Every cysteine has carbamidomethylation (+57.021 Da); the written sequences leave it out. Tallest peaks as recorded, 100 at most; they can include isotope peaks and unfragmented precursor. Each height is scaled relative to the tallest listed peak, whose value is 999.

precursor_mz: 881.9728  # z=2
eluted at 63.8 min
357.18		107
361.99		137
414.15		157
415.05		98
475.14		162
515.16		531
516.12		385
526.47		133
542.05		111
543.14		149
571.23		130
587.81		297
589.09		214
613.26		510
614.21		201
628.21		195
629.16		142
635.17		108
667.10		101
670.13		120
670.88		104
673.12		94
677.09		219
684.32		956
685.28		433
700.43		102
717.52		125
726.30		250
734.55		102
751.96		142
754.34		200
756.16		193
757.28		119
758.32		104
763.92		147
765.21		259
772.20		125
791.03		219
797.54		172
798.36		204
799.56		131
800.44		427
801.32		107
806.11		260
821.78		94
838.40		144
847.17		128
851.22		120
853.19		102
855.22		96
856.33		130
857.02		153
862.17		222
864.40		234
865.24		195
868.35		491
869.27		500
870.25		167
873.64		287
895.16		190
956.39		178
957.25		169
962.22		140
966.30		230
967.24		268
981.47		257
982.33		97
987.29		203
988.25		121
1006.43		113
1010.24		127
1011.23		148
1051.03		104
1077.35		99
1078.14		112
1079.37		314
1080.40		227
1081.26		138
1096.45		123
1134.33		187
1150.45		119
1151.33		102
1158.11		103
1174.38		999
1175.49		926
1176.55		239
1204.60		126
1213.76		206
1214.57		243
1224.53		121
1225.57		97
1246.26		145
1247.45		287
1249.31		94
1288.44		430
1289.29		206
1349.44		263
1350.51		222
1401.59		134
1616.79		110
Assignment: FIYDQDIAIAAQGPIK [0.99]
Mods: none | Monoisotopic mass: 1761.9301 Da | Mass error: +0.5 ppm | Cleavages seen: 12 of 15 | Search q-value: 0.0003 | Residues the ladder does not order: F1-I2, Y3-D4, P14-I15
Fragment annotation:
357.18,y3+
414.15,y4+
542.05,y5+
613.26,y6+
614.21,y6+ isotope
667.10,b5+
684.32,y7+
685.28,y7+ isotope
751.96,y14++
765.21,b6-NH3+
868.35,y9+
895.16,b7+
966.30,b8+
981.47,y10+
982.33,y10+ isotope
1079.37,b9+
1080.40,b9+ isotope
1096.45,y11+
1150.45,b10+
1151.33,b10+ isotope
1224.53,y12+
1225.57,y12+ isotope
1349.44,b12+
1350.51,b12+ isotope
1616.79,b15+

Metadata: The peptides come from proteins digested with trypsin. Ion dissociation was performed by CID. The fragment scans are low resolution (about ±0.5 m/z).